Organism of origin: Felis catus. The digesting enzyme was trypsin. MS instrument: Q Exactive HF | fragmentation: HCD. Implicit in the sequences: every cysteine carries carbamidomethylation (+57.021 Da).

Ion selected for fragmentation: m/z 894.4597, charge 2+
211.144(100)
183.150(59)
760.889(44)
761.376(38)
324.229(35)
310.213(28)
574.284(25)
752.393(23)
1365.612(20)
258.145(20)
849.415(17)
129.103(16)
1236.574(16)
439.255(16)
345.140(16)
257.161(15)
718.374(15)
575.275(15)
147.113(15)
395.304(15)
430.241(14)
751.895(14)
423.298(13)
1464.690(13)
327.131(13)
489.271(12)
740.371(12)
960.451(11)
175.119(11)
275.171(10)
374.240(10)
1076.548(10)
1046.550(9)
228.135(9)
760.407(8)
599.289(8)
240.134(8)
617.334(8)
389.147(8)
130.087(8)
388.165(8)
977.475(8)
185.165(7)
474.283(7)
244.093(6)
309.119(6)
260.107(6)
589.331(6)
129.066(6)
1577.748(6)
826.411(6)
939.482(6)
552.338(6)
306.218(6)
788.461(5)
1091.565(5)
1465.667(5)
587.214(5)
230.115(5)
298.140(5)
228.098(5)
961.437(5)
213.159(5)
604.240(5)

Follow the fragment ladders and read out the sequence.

The precursor ion (m/z 894.4597, charge 2+) has a neutral mass of 1786.905 Da.

The y ladder begins at 19.018 (water plus a proton) and is read from the C-terminus:
y1 147.113: +128.095 = K
y2 275.171: +128.058 = Q
y3 374.240: +99.069 = V
y4 489.271: +115.031 = D
y5 617.334: +128.063 = Q
y6 718.374: +101.040 = T
y7 849.415: +131.041 = M
y8 977.475: +128.060 = Q
y9 1076.548: +99.073 = V
y10 1236.574: +160.026 = C(+57.02)
y11 1365.612: +129.038 = E
y12 1464.690: +99.078 = V
Last y ion to MH+: 323.22 = an unread stretch

We read the b series from the N-terminus, starting from a proton (1.007):
b2 211.144: +210.137 = a mass that would fit L/I + P
b3 324.229: +113.085 = L/I
b4 423.298: +99.069 = V
b5 552.338: +129.040 = E

From these steps alone: {210.137}LVECVQMTQDVQK. Leu and Ile weigh the same, so both are written L.

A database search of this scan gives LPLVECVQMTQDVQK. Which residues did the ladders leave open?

LP accounts for the 210.137 gap (calc. 210.137).
Calculated mass 1786.896 Da; observed 1786.905 Da.

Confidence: 99%
Ion assignments: 129.103: y1-H2O | 130.087: y1-NH3 | 147.113: y1 | 183.150: a2 | 185.165: internal LV-CO | 211.144: b2 | 213.159: internal LV | 228.135: internal VQ | 230.115: internal TQ | 244.093: internal QD | 257.161: y2-H2O | 258.145: y2-NH3 | 260.107: internal CV | 275.171: y2 | 306.218: b3-H2O | 310.213: internal PLV | 324.229: b3 | 327.131: internal TQD-H2O | 345.140: internal TQD | 374.240: y3 | 388.165: internal CVQ | 389.147: internal VEC | 395.304: a4 | 423.298: b4 | 439.255: internal PLVE | 489.271: y4 | 552.338: b5 | 599.289: internal PLVEC | 617.334: y5 | 718.374: y6 | 849.415: y7 | 960.451: y8-NH3 | 977.475: y8 | 1076.548: y9 | 1236.574: y10 | 1365.612: y11 | 1464.690: y12